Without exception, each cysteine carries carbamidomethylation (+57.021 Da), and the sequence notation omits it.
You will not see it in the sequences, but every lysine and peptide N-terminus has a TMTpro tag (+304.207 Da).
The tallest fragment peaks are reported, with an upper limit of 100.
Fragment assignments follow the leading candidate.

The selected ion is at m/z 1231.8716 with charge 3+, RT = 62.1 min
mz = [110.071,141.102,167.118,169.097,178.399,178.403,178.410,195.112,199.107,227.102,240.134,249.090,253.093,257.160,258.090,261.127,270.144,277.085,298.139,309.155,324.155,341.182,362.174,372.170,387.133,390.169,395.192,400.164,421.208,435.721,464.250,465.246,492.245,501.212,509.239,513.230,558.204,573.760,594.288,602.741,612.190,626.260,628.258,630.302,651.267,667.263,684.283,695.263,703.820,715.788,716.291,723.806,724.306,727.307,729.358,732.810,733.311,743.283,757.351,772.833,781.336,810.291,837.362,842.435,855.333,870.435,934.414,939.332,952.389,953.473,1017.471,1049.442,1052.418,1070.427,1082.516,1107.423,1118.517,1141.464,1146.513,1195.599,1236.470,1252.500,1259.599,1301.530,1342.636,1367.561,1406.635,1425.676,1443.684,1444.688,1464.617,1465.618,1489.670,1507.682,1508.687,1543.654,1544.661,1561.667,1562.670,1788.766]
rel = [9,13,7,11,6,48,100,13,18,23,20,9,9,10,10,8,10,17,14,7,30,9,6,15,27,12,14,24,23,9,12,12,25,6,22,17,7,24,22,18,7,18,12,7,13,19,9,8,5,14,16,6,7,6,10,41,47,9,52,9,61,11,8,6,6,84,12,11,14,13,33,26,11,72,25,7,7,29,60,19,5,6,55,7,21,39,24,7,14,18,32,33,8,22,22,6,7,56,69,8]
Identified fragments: {"870.44": "b4", "1070.43": "y9", "1562.67": "y14 13C", "781.34": "y14++", "1146.51": "b6", "1561.67": "y14", "1259.60": "b7", "757.35": "b3", "733.31": "y13++ 13C", "732.81": "y13++", "1367.56": "y12", "1465.62": "y13 13C", "1017.47": "b5", "1464.62": "y13", "324.16": "internal-PEP", "1141.46": "y10", "387.13": "internal-CPE", "492.25": "internal-PPPEA", "1082.52": "b6-CH4SO", "1406.64": "b8", "400.16": "internal-PAAC", "421.21": "internal-PEPP", "227.10": "internal-PE", "1508.69": "b9 13C", "1507.68": "b9", "594.29": "b2", "1342.64": "b8-CH4SO", "240.13": "internal-PAA", "1195.60": "b7-CH4SO", "626.26": "internal-PAACPE", "1444.69": "b9-CH4SO 13C", "199.11": "internal-TP", "277.09": "internal-M[+15.9949]E", "513.23": "y4", "298.14": "internal-PEA", "395.19": "internal-PPEA", "1443.68": "b9-CH4SO", "141.10": "internal-PA-CO", "953.47": "b5-CH4SO", "195.11": "internal-PP", "628.26": "y5", "465.25": "b1", "390.17": "internal-LM[+15.9949]E", "1052.42": "y9-H2O", "169.10": "internal-PA", "270.14": "internal-TPA", "729.36": "a3", "258.09": "internal-CP", "743.28": "y6", "684.28": "y12++", "341.18": "internal-TPAA", "110.07": "immonium H", "249.09": "internal-M[+15.9949]T", "253.09": "internal-DH", "695.26": "internal-PTEDDH", "1489.67": "b9-H2O", "261.13": "internal-LM[+15.9949]", "1544.66": "y14-H2O 13C", "558.20": "internal-PTEDD", "1118.52": "a6", "724.31": "y13-H2O++ 13C", "167.12": "internal-PP-CO", "1543.65": "y14-H2O", "723.81": "y13-H2O++", "362.17": "internal-LM[+15.9949]T", "842.44": "a4", "1252.50": "y11-H2O"}
Call: CEYLM[+15.9949]ELM[+15.9949]TPAACPEPPPEAPTEDDHDEL, probability 99%
Mass error: +2.5 ppm | Share of listed intensity explained: 75% | Backbone bonds with an ion: 17 of 28 | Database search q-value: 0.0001 | Protein's organism: Homo sapiens | Residues the ladder does not order: P10-E15, P18-E19, P21-E23, H26-L29

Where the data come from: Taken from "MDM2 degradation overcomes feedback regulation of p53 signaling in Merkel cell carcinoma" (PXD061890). The sample was obtained from Homo sapiens. Digestion of the proteins employed trypsin. Data were collected with HCD fragmentation on Orbitrap Fusion Lumos.